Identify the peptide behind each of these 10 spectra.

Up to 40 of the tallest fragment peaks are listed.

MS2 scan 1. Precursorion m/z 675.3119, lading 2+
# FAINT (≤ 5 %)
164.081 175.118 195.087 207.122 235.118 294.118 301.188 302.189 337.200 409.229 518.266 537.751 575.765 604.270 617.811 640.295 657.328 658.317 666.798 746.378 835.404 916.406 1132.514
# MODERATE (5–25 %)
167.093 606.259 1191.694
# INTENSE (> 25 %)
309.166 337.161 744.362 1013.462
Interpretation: AAGHPGDPESQQR 99%
Chemical formula: C54H84N20O21 | Monoisotopic mass: 1348.6120 Da | Error: -2.0 ppm | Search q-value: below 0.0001 | Observed mass: 1348.609 Da
Peak labels: y1+ +R 175.12, y4+ +SQQ 518.27, y6+ +PE 744.36, y8+ +GD 916.41, y9+ +P 1013.46, y10++ +H 575.77, y11++ +G 604.27, b4+ 337.16, b7+ +PGD 606.26, y10-H2O+ 1132.51, a4+ 309.17, precursor-NH3++ 666.80, internal GH-CO 167.09, internal GH 195.09, internal HP-CO 207.12, internal HP 235.12

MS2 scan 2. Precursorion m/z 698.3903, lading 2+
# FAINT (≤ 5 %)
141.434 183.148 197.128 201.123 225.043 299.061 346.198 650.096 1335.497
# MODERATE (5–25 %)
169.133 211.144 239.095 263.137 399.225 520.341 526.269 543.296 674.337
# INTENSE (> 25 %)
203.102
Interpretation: QLMVAMPLLPVPS 90%
Chemical formula: C64H110N14O16S2 | Monoisotopic mass: 1394.7666 Da | Error: -0.4 ppm | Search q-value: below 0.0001 | Observed mass: 1394.766 Da
Peak labels: y2+ +PS 203.10, y4+ +PV 399.23, b5+ 543.30, b6+ +M 674.34, b5-NH3+ 526.27, internal PV-CO 169.13, internal PL-CO 183.15, internal PV 197.13, internal PL 211.14

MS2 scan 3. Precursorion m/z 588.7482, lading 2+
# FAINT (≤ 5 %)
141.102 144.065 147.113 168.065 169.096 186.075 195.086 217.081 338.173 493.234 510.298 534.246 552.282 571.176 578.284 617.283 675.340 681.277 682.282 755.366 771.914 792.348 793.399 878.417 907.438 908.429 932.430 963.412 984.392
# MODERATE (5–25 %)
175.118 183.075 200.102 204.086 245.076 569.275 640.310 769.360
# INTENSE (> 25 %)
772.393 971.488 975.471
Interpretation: DEYEAHQER 90%
Chemical formula: C48H69N15O20 | Monoisotopic mass: 1175.4843 Da | Error: -2.1 ppm | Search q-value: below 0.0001 | Observed mass: 1175.482 Da
Peak labels: y1+ +R 175.12, y4+ +HQE 569.28, y5+ +A 640.31, y6+ +E 769.36, y7+ +Y 932.43, b2+ +DE 245.08, a2+ 217.08

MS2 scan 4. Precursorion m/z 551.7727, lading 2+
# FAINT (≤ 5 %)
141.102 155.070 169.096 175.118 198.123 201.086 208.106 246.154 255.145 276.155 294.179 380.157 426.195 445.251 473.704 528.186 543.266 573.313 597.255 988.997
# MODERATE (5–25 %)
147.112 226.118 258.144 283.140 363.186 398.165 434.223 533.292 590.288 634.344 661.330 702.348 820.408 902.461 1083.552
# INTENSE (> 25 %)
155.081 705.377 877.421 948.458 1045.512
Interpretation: GPAGDATVASEK 99%
Chemical formula: C45H75N13O19 | Monoisotopic mass: 1101.5302 Da | Error: +0.6 ppm | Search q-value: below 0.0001 | Observed mass: 1101.531 Da
Peak labels: y1+ +K 147.11, y2+ +E 276.16, y3+ +S 363.19, y4+ +A 434.22, y5+ +V 533.29, y6+ +T 634.34, y7+ +A 705.38, y8+ +D 820.41, y9+ +G 877.42, y10+ +A 948.46, y11+ +P 1045.51, b2+ +GP 155.08, b3+ +A 226.12, b4+ +G 283.14, b5+ +D 398.17, y2-H2O+ 258.14, b3-H2O+ 208.11, b5-H2O+ 380.16, a3+ 198.12, a4+ 255.15, internal PA-CO 141.10, internal PA 169.10

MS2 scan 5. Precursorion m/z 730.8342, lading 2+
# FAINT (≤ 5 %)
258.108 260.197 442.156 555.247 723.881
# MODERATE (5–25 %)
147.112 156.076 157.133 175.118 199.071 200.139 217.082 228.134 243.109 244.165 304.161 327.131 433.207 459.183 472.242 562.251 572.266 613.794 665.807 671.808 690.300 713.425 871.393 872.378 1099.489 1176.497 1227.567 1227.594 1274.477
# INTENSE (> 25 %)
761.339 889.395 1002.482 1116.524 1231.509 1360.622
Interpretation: DTQNLQAQEEER 99%
Chemical formula: C57H93N19O26 | Monoisotopic mass: 1459.6539 Da | Error: -0.0 ppm | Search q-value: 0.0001 | Observed mass: 1459.654 Da
Peak labels: y1+ +R 175.12, y2+ +E 304.16, y3+ +E 433.21, y4+ +E 562.25, y5+ +Q 690.30, y6+ +A 761.34, y7+ +Q 889.40, y8+ +L 1002.48, y9+ +N 1116.52, b2+ +DT 217.08, b4+ +QN 459.18, b5+ +L 572.27, y7-H2O+ 871.39, y7-NH3+ 872.38, y9-NH3+ 1099.49, y10-NH3+ 1227.57, y10-H2O++ 613.79, b2-H2O+ 199.07, b3-H2O+ 327.13, b4-NH3+ 442.16, b5-NH3+ 555.25, internal NL-CO 200.14, internal NL 228.13, internal QN 243.11, internal QE 258.11

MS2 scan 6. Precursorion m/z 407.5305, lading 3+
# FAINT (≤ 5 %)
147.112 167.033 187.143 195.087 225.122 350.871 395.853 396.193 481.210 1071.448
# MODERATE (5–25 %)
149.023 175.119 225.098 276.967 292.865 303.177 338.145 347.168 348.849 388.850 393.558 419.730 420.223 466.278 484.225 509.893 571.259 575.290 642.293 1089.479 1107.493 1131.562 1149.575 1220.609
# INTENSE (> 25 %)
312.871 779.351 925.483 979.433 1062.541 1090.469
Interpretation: IQAEHASHGDR 99%
Chemical formula: C49H77N19O18 | Monoisotopic mass: 1219.5694 Da | Error: +0.2 ppm | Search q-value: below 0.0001 | Observed mass: 1219.570 Da
Peak labels: y1+ +R 175.12, y3+ +GD 347.17, y4+ +H 484.23, y5+ +S 571.26, y6+ +A 642.29, y7+ +H 779.35, y9+ +AE 979.43, y10+ +Q 1107.49, y9-H2O++ 481.21, y10-H2O+ 1089.48, y10-NH3+ 1090.47, b2-NH3+ 225.12, internal AEH 338.15

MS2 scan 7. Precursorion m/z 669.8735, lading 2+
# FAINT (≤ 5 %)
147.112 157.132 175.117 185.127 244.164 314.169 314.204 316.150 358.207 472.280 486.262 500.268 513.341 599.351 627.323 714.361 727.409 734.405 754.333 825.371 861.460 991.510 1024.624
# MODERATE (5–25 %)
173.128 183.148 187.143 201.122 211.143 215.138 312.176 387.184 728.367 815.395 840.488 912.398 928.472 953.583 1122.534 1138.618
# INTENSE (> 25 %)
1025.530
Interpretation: SLLPLSTSLDHR 99%
Chemical formula: C58H99N17O19 | Monoisotopic mass: 1337.7303 Da | Error: +1.6 ppm | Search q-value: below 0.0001 | Observed mass: 1337.732 Da
Peak labels: y1+ +R 175.12, y2+ +H 312.18, y5+ +SLD 627.32, y6+ +T 728.37, y7+ +S 815.40, y8+ +L 928.47, y9+ +P 1025.53, y10+ +L 1138.62, b2+ +SL 201.12, b3+ +L 314.20, a2+ 173.13, internal LP-CO 183.15, internal LP 211.14, internal SLD 316.15

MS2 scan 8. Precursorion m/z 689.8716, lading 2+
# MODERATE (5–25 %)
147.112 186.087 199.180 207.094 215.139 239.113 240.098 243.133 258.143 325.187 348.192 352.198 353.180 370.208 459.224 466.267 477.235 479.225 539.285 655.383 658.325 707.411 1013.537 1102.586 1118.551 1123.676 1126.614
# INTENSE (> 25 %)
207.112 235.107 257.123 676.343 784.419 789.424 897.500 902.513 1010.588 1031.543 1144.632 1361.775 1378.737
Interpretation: SFLEILHTYQK 99%
Chemical formula: C65H99N15O18 | Monoisotopic mass: 1377.7293 Da | Error: -0.4 ppm | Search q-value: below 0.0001 | Observed mass: 1377.729 Da
Peak labels: y1+ +K 147.11, y4+ +TYQ 539.29, y5+ +H 676.34, y6+ +L 789.42, y7+ +I 902.51, y8+ +E 1031.54, y9+ +L 1144.63, b2+ +SF 235.11, b3+ +L 348.19, b4+ +E 477.24, y2-NH3+ 258.14, y5-H2O+ 658.33, y8-H2O+ 1013.54, y9-H2O+ 1126.61, b4-H2O+ 459.22, a2+ 207.11, precursor+ 1378.74, internal LE-CO 215.14, internal HT 239.11, internal LE 243.13, internal LHT 352.20

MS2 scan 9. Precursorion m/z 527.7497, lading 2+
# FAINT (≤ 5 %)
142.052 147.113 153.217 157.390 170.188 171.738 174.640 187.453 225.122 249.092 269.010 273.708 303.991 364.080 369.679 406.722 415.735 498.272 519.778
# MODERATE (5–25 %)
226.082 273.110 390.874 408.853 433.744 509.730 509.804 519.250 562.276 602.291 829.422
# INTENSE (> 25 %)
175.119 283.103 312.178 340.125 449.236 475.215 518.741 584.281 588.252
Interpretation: (-17.03)-QNNVPQESR 90%
Chemical formula: C42H67N15O17 | Monoisotopic mass: 1053.4839 Da | Error: +0.9 ppm | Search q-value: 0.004 | Observed mass: 1053.485 Da
Peak labels: y1+ +R 175.12, y4+ +QES 519.25, y7+ +NVP 829.42, b2+ +(-17.03)-QN 226.08, b3+ +N 340.13, precursor-H2O++ 518.74

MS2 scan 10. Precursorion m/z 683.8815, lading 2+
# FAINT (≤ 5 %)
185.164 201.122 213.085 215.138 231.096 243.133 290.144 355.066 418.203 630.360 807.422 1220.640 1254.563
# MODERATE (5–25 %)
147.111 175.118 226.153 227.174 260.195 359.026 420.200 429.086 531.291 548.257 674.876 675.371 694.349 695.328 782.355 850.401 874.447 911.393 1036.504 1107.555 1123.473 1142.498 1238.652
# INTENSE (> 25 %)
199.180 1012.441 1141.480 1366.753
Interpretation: KPGPLPSSLDDLK 90%
Chemical formula: C61H103N15O20 | Monoisotopic mass: 1365.7504 Da | Error: -1.4 ppm | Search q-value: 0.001 | Observed mass: 1365.748 Da
Peak labels: y1+ +K 147.11, y2+ +L 260.20, y8+ 874.45, y12+ 1238.65, b2+ +KP 226.15, b11+ 1107.56, b12+ +L 1220.64, precursor-H2O++ 674.88, precursor+ 1366.75, precursor-H2O++ isotope 675.37

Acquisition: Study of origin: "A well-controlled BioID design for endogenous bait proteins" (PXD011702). In terms of species, the sample is from Homo sapiens. Enzymatic digestion was performed using trypsin. Mass spectrometer: Q Exactive. Charge deconvolution was applied to those fragments whose charge was readable.